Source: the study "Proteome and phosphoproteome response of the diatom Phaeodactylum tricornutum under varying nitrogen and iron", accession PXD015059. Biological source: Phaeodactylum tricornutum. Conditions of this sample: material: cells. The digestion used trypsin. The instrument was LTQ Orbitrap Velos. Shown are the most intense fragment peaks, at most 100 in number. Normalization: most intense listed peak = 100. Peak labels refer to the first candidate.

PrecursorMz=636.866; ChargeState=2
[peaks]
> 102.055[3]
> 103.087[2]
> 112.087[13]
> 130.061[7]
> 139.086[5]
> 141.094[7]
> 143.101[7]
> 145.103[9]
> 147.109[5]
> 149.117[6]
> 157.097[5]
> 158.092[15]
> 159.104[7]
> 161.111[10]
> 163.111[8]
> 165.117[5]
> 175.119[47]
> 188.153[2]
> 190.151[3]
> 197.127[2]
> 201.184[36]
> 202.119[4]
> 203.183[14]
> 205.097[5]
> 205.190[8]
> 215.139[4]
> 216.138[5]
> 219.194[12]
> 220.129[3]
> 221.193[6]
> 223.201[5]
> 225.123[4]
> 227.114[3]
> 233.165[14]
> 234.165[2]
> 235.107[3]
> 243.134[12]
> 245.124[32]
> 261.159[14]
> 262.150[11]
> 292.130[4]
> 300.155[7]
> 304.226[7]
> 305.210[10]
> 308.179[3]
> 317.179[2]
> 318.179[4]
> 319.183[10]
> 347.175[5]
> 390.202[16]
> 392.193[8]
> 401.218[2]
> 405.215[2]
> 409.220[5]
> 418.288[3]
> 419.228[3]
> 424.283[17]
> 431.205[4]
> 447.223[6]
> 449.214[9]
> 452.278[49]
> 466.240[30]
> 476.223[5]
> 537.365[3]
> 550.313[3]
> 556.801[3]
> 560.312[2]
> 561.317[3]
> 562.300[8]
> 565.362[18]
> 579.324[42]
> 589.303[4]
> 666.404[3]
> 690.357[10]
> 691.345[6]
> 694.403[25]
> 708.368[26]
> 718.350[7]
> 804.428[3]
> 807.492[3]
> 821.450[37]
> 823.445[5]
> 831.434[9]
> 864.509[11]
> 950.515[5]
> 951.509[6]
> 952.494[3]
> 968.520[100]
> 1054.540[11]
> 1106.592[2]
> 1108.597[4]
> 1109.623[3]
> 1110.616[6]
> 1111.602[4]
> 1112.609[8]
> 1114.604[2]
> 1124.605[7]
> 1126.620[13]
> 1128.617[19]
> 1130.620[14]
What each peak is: y1 +R = 175.119, y2 +S = 262.150, y3 +F = 409.220, y4 +G = 466.240, y5 +L = 579.324, y6 +E = 708.368, y7 +I = 821.450, b1 +(itraq8)-F = 452.278, b2 +I = 565.362, b3 +E = 694.403, b4 +L = 807.492, b5 +G = 864.509, y1-NH3 = 158.092, y2-NH3 = 245.124, y3-NH3 = 392.193, y4-NH3 = 449.214, y5-H2O = 561.317, y5-NH3 = 562.300, y6-H2O = 690.357, y6-NH3 = 691.345, y7-NH3 = 804.428, a1 = 424.283, a2 = 537.365, a3 = 666.404, int. GF = 205.097, int. IE-CO = 215.139, int. IE-H2O = 225.123, int. FS = 235.107, int. IE = 243.134, int. GFS = 292.130, int. ELG = 300.155, int. LGF = 318.179, int. LGFS = 405.215, int. ELGF = 447.223, imm(E) = 102.055, imm(R-NH3) = 112.087, cleaved tag = 305.210
ID: (itraq8)-FIELGFSR
Match probability: 99%
Alternatives: none found
Chemical formula: C53[13C]7H93N14[15N]O15 | Calculated monoisotopic mass: 1271.7181 Da | Bonds covered: 7 of 7 | From protein: Myosin D (C6JVY6) | Protein positions: 252-259 | Organism: Phaeodactylum tricornutum